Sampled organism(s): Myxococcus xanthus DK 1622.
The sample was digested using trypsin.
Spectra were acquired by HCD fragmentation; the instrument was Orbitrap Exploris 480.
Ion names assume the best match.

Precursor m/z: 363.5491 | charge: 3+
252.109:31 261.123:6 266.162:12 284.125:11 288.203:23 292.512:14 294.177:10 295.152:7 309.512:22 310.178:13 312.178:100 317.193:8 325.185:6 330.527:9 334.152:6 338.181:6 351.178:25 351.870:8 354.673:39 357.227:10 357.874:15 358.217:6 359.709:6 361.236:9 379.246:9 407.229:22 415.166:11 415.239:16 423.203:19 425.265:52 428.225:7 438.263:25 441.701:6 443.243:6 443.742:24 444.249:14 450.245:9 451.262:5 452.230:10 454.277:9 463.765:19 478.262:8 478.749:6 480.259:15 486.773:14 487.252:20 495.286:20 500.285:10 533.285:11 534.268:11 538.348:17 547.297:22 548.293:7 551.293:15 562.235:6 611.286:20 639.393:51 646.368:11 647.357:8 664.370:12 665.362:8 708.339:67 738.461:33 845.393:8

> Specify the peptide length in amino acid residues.
The peptide is 9 residues long.

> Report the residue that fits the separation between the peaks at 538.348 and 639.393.
Spacing 101.045 -> threonine (T), residue mass 101.048.

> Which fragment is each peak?
312.18 → y2
425.27 → y3
639.39 → y5
738.46 → y6
252.11 → internal NH
438.26 → y7²⁺
351.18 → b3
495.29 → y8²⁺
538.35 → y4
551.29 → b5
357.87 → parent-NH3³⁺
486.77 → y8-NH3²⁺
292.51 → y7³⁺
533.29 → b5-H2O
534.27 → b5-NH3
646.37 → b6-H2O
330.53 → y8³⁺
450.25 → b4
647.36 → b6-NH3
295.15 → y2-NH3
334.15 → b3-NH3
338.18 → internal HVT

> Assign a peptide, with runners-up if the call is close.
VNHVTLIHR, 99%